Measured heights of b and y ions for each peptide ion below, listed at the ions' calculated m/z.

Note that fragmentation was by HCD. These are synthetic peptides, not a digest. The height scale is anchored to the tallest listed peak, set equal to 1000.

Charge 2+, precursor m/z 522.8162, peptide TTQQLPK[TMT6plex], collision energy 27
(203.103,20) [b2]
(331.161,20) [b3]
(376.276,30) [y1]
(421.768,60) [y5^2]
(459.220,130) [b4]
(473.328,1000) [y2]
(572.304,140) [b5]
(586.413,130) [y3]
(714.471,80) [y4]
(842.530,10) [y5]

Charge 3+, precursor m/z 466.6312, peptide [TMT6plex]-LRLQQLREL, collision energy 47
(132.102,328) [y1]
(250.181,483) [b2^2]
(261.145,34) [y2]
(306.723,103) [b3^2]
(343.254,1000) [b1]
(370.753,586) [b4^2]
(417.246,517) [y3]
(434.782,707) [b5^2]
(491.324,207) [b6^2]
(530.330,328) [y4]
(612.439,224) [b3]
(658.388,224) [y5]
(740.498,103) [b4]
(786.447,293) [y6]
(868.557,69) [b5]
(899.531,155) [y7]

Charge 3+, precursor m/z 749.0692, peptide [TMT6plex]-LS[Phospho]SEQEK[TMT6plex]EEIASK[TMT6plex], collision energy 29
(343.254,570) [b1]
(376.276,340) [y1]
(463.308,390) [y2]
(510.253,130) [b2]
(534.345,620) [y3]
(631.890,710) [y7^2]
(647.429,450) [y4]
(670.847,160) [b7^2]
(696.411,280) [y8^2]
(726.327,120) [b4]
(735.368,240) [b8^2]
(760.440,690) [y9^2]
(776.472,330) [y5]
(799.889,260) [b9^2]
(824.962,150) [y10^2]
(856.431,220) [b10^2]
(868.478,1000) [y11^2]
(891.950,90) [b11^2]
(905.514,170) [y6]
(951.977,90) [y12^2]
(983.428,90) [b6]

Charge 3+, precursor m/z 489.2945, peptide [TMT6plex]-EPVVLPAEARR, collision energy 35
(175.119,350) [y1]
(201.632,150) [y3^2]
(266.154,10) [y4^2]
(301.672,10) [y5^2]
(331.220,110) [y2]
(350.198,720) [y6^2]
(359.213,430) [b1]
(402.257,80) [y3]
(406.741,120) [y7^2]
(456.266,210) [b2]
(531.300,70) [y4]
(554.335,230) [y10^2]
(555.334,1000) [b3]
(602.337,100) [y5]
(646.382,50) [b10^2]
(654.402,880) [b4]
(699.390,490) [y6]
(767.486,170) [b5]
(812.474,40) [y7]
(911.542,20) [y8]

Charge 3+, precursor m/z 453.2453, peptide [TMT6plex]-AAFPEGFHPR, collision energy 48
(175.119,230) [y1]
(205.119,20) [y3^2]
(272.172,300) [y2]
(301.207,720) [b1]
(372.244,1000) [b2]
(409.231,50) [y3]
(519.313,370) [b3]
(556.299,20) [y4]
(613.320,100) [y5]
(742.363,40) [y6]
(802.430,10) [b6]
(839.416,10) [y7]

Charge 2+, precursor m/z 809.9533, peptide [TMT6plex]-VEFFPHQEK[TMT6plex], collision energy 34
(329.239,320) [b1]
(376.276,480) [y1]
(385.722,80) [y4^2]
(434.248,100) [y5^2]
(458.281,570) [b2]
(505.318,190) [y2]
(605.350,600) [b3]
(633.377,320) [y3]
(645.838,60) [y8^2]
(752.418,720) [b4]
(770.436,170) [y4]
(849.471,50) [b5]
(867.489,1000) [y5]
(986.530,130) [b6]
(1014.557,240) [y6]
(1114.588,90) [b7]
(1161.625,110) [y7]
(1290.668,170) [y8]

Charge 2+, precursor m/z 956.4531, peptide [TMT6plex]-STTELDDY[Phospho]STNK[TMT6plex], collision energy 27
(317.202,410) [b1]
(376.276,460) [y1]
(418.250,340) [b2]
(490.319,200) [y2]
(519.298,310) [b3]
(591.366,150) [y3]
(648.340,700) [b4]
(678.398,210) [y4]
(761.424,530) [b5]
(876.451,870) [b6]
(921.428,1000) [y5]
(991.478,950) [b7]
(1036.455,810) [y6]
(1151.482,380) [y7]
(1234.508,110) [b8]
(1264.566,300) [y8]
(1595.704,100) [y11]

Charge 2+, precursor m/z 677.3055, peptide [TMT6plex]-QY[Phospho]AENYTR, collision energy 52
(175.119,980) [y1]
(276.167,180) [y2]
(358.229,1000) [b1]
(439.230,120) [y3]
(553.273,170) [y4]
(601.258,550) [b2]
(672.296,230) [b3]
(682.315,30) [y5]
(753.353,40) [y6]
(801.338,140) [b4]
(915.381,80) [b5]

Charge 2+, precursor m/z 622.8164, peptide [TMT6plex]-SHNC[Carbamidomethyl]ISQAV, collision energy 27
(118.086,10) [y1]
(189.123,50) [y2]
(317.182,50) [y3]
(364.671,160) [b4^2]
(404.214,70) [y4]
(421.213,220) [b5^2]
(454.261,30) [b2]
(464.729,140) [b6^2]
(528.758,670) [b7^2]
(564.277,1000) [b8^2]
(568.304,40) [b3]
(728.335,60) [b4]
(841.419,240) [b5]
(928.451,100) [b6]
(1056.509,20) [b7]

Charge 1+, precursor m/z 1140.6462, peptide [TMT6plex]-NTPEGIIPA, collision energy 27
(344.213,40) [b1]
(445.261,170) [b2]
(671.356,100) [b4]
(696.393,50) [y7]
(728.378,70) [b5]
(797.440,20) [y8]
(841.462,460) [b6]
(954.546,1000) [b7]
(1051.599,20) [b8]